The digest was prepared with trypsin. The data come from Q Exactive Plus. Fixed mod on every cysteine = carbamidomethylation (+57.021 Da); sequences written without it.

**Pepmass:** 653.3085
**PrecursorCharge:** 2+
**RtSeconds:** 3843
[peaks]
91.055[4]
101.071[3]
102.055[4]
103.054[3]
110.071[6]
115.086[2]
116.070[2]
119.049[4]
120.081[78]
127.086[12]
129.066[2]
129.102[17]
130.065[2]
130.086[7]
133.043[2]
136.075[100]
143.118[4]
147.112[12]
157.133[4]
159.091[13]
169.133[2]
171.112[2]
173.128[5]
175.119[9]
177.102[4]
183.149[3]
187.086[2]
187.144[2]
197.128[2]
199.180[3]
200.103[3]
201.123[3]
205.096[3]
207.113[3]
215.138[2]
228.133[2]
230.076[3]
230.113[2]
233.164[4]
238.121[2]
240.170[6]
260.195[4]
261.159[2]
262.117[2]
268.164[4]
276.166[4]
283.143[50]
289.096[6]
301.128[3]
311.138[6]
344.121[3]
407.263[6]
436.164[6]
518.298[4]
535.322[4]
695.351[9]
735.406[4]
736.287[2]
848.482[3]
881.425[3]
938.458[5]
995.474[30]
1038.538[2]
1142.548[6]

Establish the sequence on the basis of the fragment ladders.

Neutral precursor mass: 1304.602 Da, from m/z 653.3085 at charge 2+.

Series: y; read from: C-terminus; start: water plus a proton (19.018):
y1 147.112: +128.094 = K
y2 260.195: +113.083 = L/I
y3 407.263: +147.068 = F
y4 535.322: +128.059 = Q
y5 695.351: +160.029 = C(+57.02)
y6 881.425: +186.074 = W
y7 938.458: +57.033 = G
y8 995.474: +57.016 = G
y9 1142.548: +147.074 = F
What remains between the final y ion and the whole peptide (MH+)? 163.06 = Y

Peptide matched to the spectrum: YFGGWCQFLK, computed mass 1304.601 Da. The mass differences alone cannot distinguish L from I.

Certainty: near certain, 99%
Identified fragments: 101.071 (immonium Q), 120.081 (immonium F), 129.102 (y1-H2O), 130.086 (y1-NH3), 133.043 (immonium C(cam)), 136.075 (immonium Y), 147.112 (y1), 159.091 (immonium W), 177.102 (internal FG-CO), 205.096 (internal FG), 233.164 (internal FL-CO), 260.195 (y2), 261.159 (internal FL), 262.117 (internal FGG), 283.143 (a2), 289.096 (internal CQ), 301.128 (internal GGW), 311.138 (b2), 407.263 (y3), 436.164 (internal CQF), 518.298 (y4-NH3), 535.322 (y4), 695.351 (y5), 881.425 (y6), 938.458 (y7), 995.474 (y8), 1142.548 (y9)